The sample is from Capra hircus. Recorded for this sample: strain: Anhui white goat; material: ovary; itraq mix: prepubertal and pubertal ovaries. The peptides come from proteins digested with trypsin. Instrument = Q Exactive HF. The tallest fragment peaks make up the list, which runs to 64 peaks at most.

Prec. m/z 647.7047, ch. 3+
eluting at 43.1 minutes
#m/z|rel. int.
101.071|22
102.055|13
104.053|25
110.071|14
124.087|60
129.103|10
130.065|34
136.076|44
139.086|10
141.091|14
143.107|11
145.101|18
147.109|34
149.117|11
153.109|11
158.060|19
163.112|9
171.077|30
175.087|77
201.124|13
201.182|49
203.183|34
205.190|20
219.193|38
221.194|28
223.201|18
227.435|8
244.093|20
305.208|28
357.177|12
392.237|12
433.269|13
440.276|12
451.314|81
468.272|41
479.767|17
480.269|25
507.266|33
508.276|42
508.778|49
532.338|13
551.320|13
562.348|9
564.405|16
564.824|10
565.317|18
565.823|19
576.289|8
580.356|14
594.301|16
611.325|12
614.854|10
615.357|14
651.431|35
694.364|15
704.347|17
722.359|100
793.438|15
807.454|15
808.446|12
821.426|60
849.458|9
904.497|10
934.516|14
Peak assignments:
m/z 451.314: y1
m/z 564.405: y2
m/z 651.431: y3
m/z 440.276: y5^2+
m/z 507.266: b2
m/z 594.301: b3
m/z 722.359: b4
m/z 821.426: b5
m/z 934.516: b6
m/z 576.289: b3-18
m/z 704.347: b4-18
m/z 694.364: a4
m/z 793.438: a5
m/z 357.177: internal IQD
m/z 101.071: Q immonium
Rank 1: [iTRAQ8plex]-SDSQVIQDISLK[iTRAQ8plex]
Confidence: 0.99
Precursor mass error: -6.0 ppm
Matched intensity: 30%
Backbone bonds with an ion: 9 of 11
Observed mass: 1940.092 Da
Stretches of unproven order: S1-D2, D8-I9